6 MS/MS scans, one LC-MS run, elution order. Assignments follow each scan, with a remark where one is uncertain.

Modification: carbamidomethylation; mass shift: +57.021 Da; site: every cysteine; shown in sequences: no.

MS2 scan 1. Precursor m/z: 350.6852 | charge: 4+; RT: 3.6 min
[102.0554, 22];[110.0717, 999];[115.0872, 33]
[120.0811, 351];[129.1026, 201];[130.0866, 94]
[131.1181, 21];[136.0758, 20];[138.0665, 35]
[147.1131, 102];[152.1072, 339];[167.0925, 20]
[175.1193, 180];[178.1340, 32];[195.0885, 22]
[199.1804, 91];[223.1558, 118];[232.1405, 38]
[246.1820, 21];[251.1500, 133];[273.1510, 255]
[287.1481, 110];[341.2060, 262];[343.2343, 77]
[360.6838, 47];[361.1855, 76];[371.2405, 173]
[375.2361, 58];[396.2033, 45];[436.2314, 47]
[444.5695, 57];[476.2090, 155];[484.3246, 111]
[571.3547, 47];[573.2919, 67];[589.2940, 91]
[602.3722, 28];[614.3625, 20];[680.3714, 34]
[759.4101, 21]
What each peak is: -
Top hit: no confident match
Measured neutral mass: 1398.712 Da

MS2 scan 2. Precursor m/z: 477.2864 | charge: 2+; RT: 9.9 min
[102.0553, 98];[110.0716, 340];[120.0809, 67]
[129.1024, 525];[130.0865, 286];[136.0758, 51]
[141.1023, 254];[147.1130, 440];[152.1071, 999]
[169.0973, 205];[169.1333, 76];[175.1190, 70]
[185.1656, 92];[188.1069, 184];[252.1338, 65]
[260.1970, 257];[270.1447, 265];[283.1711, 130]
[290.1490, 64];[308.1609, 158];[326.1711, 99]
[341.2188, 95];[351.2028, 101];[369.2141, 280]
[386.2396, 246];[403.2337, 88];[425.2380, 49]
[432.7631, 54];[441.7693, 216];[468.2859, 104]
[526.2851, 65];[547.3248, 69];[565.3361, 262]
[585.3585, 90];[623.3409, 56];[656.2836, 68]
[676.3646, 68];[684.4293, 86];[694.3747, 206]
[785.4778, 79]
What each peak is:
147.1130 → y_1
260.1970 → y_2
585.3585 → y_4
369.2141 → b_4
565.3361 → b_5
283.1711 → b_5++
694.3747 → b_6
129.1024 → y_1-H2O
130.0865 → y_1-NH3
351.2028 → b_4-H2O
547.3248 → b_5-H2O
676.3646 → b_6-H2O
341.2188 → a_4
468.2859 → p-H2O++
526.2851 → int SK(cr)EL
102.0553 → imm(E)
Top hit: IPASK(cr)ELK (0.40) / another sequence or form (0.60)
Measured neutral mass: 952.558 Da

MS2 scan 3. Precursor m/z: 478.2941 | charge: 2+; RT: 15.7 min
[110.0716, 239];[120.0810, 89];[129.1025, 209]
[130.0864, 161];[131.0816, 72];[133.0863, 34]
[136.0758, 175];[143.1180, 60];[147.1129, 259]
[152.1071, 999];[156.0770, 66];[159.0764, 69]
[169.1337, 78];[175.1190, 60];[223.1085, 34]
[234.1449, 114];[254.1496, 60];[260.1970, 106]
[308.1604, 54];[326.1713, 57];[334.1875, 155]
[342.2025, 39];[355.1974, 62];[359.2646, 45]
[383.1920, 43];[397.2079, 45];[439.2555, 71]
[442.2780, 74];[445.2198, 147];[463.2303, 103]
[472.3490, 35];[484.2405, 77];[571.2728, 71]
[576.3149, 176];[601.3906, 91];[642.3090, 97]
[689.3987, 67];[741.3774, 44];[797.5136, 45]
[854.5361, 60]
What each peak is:
147.1129 → y_1
326.1713 → b_2
439.2555 → b_3
129.1025 → y_1-H2O
130.0864 → y_1-NH3
308.1604 → b_2-H2O
Top hit: EK(cr)ILTVGK (0.50) / another sequence or form (0.50)
Measured neutral mass: 954.574 Da

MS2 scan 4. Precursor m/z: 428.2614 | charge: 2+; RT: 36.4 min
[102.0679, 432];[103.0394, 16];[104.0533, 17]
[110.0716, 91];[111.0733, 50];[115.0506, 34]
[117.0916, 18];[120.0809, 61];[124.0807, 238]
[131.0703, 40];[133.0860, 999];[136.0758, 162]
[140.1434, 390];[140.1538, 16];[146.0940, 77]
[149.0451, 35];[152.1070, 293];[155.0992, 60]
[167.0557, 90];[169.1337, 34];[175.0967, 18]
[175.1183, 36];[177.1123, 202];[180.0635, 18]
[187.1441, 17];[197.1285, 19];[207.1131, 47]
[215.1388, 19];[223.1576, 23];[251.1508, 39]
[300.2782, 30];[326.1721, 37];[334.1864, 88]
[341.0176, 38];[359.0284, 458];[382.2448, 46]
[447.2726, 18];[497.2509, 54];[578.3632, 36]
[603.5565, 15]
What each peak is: -
Top hit: unidentified
Measured neutral mass: 854.508 Da

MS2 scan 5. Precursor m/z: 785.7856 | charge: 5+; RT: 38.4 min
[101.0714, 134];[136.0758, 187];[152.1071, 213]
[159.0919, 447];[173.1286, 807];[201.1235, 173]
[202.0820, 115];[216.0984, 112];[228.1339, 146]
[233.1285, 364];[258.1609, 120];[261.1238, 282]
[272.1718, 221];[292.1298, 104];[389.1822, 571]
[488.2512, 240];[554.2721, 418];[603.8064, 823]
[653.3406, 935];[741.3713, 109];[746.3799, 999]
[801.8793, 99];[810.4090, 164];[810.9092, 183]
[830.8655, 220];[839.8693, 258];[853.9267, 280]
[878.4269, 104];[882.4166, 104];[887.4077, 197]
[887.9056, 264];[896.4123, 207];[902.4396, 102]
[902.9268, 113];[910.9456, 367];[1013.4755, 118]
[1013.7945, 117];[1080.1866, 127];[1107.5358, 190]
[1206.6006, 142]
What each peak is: -
Top hit: not identified
Measured neutral mass: 3923.892 Da

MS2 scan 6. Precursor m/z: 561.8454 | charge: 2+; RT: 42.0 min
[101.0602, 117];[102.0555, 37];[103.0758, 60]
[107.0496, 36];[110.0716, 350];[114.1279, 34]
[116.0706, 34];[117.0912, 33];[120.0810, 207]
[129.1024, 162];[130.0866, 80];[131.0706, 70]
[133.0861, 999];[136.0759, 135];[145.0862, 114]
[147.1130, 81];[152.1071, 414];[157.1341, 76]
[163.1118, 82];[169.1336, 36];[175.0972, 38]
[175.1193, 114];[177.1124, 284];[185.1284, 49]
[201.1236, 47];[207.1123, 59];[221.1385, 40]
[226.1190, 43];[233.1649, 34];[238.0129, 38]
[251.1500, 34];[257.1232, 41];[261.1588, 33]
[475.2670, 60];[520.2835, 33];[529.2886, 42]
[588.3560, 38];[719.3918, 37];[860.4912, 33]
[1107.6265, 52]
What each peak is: -
Top hit: unassigned
Measured neutral mass: 1121.676 Da

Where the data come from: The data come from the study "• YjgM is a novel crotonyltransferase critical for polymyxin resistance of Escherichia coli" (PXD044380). The material is from Escherichia coli. Whole-cell protein digested with trypsin; crotonyl-lysine peptides enriched with anti-crotonyl resin; nanoLC on a 15 cm C18 column with a 40 min gradient; NSI Q Exactive Plus MS/MS. Sample details: material: whole-cell protein; genotype: wild type; extract: crotonyl-lysine peptide enrichment. Proteolysis: trypsin. Peptide fragmentation: HCD.